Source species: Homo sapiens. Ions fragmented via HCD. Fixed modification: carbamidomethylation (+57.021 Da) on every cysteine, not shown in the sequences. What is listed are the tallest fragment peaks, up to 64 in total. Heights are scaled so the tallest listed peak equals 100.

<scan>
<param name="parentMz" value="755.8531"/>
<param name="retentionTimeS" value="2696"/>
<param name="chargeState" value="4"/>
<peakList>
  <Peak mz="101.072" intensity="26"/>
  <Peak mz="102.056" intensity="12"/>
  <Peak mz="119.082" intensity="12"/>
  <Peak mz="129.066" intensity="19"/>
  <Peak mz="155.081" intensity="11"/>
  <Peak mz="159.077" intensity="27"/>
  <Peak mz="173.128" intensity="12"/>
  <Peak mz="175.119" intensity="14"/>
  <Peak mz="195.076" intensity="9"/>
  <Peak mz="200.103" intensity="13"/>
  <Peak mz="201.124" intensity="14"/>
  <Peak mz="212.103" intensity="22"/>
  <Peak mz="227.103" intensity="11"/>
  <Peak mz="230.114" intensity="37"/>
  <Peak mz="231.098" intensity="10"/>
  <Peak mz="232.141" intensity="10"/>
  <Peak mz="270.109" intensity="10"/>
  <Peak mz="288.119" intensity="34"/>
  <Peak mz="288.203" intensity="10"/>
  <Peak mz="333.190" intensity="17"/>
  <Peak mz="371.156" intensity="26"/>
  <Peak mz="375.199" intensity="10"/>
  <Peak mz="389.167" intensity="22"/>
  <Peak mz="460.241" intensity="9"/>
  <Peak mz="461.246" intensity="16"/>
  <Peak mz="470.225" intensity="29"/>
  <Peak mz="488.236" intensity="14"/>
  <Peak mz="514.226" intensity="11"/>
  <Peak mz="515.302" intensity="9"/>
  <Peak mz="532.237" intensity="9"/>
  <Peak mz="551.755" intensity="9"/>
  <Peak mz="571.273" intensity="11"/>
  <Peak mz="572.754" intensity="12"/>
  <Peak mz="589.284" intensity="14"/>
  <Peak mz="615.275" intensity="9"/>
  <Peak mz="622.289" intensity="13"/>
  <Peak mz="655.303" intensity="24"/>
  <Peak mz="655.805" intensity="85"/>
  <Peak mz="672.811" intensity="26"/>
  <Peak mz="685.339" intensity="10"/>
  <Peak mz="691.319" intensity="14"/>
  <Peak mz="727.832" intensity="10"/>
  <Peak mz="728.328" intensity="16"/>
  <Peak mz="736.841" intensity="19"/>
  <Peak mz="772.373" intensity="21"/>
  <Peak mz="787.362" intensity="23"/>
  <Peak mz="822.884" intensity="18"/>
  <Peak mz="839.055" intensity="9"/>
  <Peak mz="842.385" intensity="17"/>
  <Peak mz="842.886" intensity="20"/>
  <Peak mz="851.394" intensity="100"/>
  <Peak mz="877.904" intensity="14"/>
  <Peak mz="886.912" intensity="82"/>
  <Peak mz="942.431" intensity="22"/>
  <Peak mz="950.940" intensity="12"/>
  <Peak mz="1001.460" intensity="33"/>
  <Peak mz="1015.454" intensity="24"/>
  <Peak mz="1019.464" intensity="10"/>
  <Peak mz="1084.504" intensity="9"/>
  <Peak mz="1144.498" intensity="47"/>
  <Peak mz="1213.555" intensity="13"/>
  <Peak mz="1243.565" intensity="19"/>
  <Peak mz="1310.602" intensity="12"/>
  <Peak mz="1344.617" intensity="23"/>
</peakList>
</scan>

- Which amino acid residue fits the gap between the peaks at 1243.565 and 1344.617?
  The spacing comes out at 101.052. That corresponds to threonine (T), residue mass 101.048.

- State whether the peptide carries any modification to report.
  None.

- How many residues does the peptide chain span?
  30 residues in total.

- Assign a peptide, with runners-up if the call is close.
  TGETVTGSGTQTQAGATQTVEQDSSHQTGR (confidence 99%)

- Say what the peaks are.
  {"y(1)": 175.119, "y(2)": 232.141, "y(3)": 333.190, "y(4)": 461.246, "y(6)": 685.339, "y(7)": 772.373, "y(9)": 1015.454, "y(10)": 1144.498, "y(10)²⁺": 572.754, "y(11)": 1243.565, "y(11)²⁺": 622.289, "y(12)": 1344.617, "y(12)²⁺": 672.811, "y(13)²⁺": 736.841, "y(14)²⁺": 787.362, "y(15)²⁺": 822.884, "y(16)²⁺": 851.394, "y(17)²⁺": 886.912, "y(18)²⁺": 950.940, "y(19)²⁺": 1001.460, "b(2)": 159.077, "b(3)": 288.119, "b(4)": 389.167, "b(5)": 488.236, "b(6)": 589.284, "b(11)": 1019.464, "y(13)-H2O²⁺": 727.832, "y(13)-NH3²⁺": 728.328, "y(16)-H2O²⁺": 842.385, "y(16)-NH3²⁺": 842.886, "y(17)-H2O²⁺": 877.904, "y(18)-NH3²⁺": 942.431, "b(3)-H2O": 270.109, "b(4)-H2O": 371.156, "b(5)-H2O": 470.225, "b(6)-H2O": 571.273, "a(5)": 460.241, "int. AG": 129.066, "int. TV-CO": 173.128, "int. QA": 200.103, "int. TV": 201.124, "int. TQ-H2O": 212.103, "int. TQ": 230.114, "int. ET": 231.098, "immonium Q": 101.072, "immonium E": 102.056}

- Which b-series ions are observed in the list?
  b2, b3, b4, b5, b6 and b11.